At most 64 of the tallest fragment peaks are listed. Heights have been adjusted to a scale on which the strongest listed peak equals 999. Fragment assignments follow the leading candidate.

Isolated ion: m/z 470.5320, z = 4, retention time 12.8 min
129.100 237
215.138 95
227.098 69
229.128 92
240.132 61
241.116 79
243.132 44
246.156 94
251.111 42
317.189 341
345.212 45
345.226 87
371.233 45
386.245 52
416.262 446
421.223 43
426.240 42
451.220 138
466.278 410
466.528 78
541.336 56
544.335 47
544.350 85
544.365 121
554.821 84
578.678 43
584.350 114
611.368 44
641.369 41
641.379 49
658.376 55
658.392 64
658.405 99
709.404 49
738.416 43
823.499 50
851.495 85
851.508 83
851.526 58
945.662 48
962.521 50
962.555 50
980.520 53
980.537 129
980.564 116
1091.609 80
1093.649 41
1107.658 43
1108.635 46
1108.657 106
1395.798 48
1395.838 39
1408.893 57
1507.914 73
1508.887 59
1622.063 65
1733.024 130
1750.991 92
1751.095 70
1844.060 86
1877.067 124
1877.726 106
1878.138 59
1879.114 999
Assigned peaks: {"y2 +RA": 246.156, "y3 +A": 317.189, "y4 +V": 416.262, "y5 +K": 544.350, "y6 +N": 658.405, "y7++ +L": 386.245, "y12": 1395.798, "y13 +I": 1508.887, "y14+++ +L": 541.336, "y15 +E": 1750.991, "y15+++": 584.350, "b3 +KEL": 371.233, "b9": 1108.635, "b9++": 554.821, "b10++ +L": 611.368, "y2-NH3": 229.128, "y6-NH3": 641.369, "y9-NH3": 980.564, "y10-NH3": 1093.649, "y15-H2O": 1733.024, "b2-H2O": 240.132, "b2-NH3": 241.116, "b8-NH3": 962.555, "b9-NH3": 1091.609, "parent-NH3++++": 466.278, "parent": 1879.114, "internal EL-CO": 215.138, "internal PE": 227.098, "internal EL": 243.132, "parent-NH3++++ 13C": 466.528}
Putative peptide: KELIERIPELNKVARA
Confidence in the match: near certain, 99%
Modified residues: none
Elemental formula: C83H147N25O24
Theoretical neutral mass: 1878.1051 Da
Precursor mass error: -3.3 ppm
Matched intensity: 62%
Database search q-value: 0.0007
Protein match: Transferrin receptor protein 1 (TFRC, P02786)
Residues: 574-589
Protein's organism: Homo sapiens
Measured neutral mass: 1878.099 Da

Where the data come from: The biological material was derived from Homo sapiens. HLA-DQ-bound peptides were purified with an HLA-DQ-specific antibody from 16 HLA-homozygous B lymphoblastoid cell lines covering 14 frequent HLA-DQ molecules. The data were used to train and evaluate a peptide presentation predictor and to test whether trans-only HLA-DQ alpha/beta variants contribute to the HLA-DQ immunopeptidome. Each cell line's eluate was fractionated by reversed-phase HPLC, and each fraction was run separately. Conditions of this sample: run type: fraction series; strain: IHW09060; material: HLA-homozygous B lymphoblastoid cells; medium: RPMI with 15% fetal bovine serum and sodium pyruvate; extract: HLA-DQ-bound peptides (SPVL3 antibody affinity eluate); fraction: RP-HPLC fraction 21. Sample preparation did not include digestion with a protease. The instrument was TripleTOF 5600.